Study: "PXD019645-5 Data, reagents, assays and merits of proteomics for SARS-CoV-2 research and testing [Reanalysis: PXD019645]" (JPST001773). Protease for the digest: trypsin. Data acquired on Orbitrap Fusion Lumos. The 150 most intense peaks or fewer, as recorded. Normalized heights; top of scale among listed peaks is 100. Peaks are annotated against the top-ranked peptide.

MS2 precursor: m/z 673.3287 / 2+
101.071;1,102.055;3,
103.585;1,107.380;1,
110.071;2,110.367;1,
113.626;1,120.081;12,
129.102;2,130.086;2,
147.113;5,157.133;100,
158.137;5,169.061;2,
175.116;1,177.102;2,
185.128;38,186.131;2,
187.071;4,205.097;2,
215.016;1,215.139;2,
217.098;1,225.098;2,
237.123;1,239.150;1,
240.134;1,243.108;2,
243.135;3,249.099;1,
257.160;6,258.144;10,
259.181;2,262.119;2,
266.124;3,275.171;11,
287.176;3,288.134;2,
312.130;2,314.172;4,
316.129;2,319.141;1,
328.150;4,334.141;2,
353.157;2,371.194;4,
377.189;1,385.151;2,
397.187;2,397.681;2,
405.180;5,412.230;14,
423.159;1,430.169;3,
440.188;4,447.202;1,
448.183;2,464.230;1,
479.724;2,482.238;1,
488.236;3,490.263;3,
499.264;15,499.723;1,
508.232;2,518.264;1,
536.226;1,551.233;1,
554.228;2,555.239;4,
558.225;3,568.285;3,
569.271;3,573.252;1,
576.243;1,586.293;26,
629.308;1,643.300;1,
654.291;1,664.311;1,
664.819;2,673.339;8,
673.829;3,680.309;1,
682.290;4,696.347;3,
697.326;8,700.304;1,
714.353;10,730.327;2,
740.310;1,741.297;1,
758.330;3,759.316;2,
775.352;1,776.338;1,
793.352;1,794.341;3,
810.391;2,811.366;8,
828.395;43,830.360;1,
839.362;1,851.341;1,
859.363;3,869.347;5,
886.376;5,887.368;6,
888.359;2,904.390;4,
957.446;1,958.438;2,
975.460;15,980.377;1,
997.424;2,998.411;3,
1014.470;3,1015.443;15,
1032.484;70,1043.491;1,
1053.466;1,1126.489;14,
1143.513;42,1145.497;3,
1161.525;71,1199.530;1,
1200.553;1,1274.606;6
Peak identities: a2 at 157.13, y10 at 1161.53, y9 at 1032.48, y7 at 828.40, y10-H2O at 1143.51, b2 at 185.13, y5 at 586.29, y8 at 975.46, y4 at 499.26, y3 at 412.23, Imm-F at 120.08, y2 at 275.17, y2-NH3 at 258.14, y6 at 714.35, y7-NH3 at 811.37, y6-NH3 at 697.33, y2-H2O at 257.16, y11 at 1274.61, y1 at 147.11, a2 iso1 at 158.14, b4 at 371.19, int. QSSH at 440.19, int. EG at 187.07, b3 at 314.17, Imm-E at 102.06, int. IE at 243.14, y6-H2O at 696.35, int. HQ at 266.12, y5-H2O at 568.29, y8^2+ at 488.24, a5 at 490.26, y5-NH3 at 569.27, y9-H2O at 1014.47, int. EGF at 334.14, b2 iso1 at 186.13, y9-NH3^2+ at 508.23, y1-NH3 at 130.09, Imm-H at 110.07, y1-H2O at 129.10, int. EGF-H2O at 316.13, int. IE-CO at 215.14, int. EG-H2O at 169.06, int. NQ at 243.11, int. SHQ at 353.16, int. GF-CO at 177.10, int. FN at 262.12, y8-NH3^2+ at 479.72, int. SSH at 312.13, y7-H2O at 810.39, int. SH at 225.10, y8-NH3 at 958.44, int. EGFN at 448.18, parent-NH3^2+ at 664.82, int. GF at 205.10, b5 at 518.26, b8-NH3 at 830.36, b11 at 1199.53, int. GFN at 319.14, y8-H2O at 957.45, y4-NH3 at 482.24, b10-H2O at 1053.47, Imm-Q at 101.07
Suggested sequence: AIEGFNQSSHQK (very strong, 99%)
Mods: none
Formula: C57H88N18O20
Theoretical neutral mass: 1344.6422 Da
Share of listed intensity explained: 80%
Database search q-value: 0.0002
Measured neutral mass: 1344.643 Da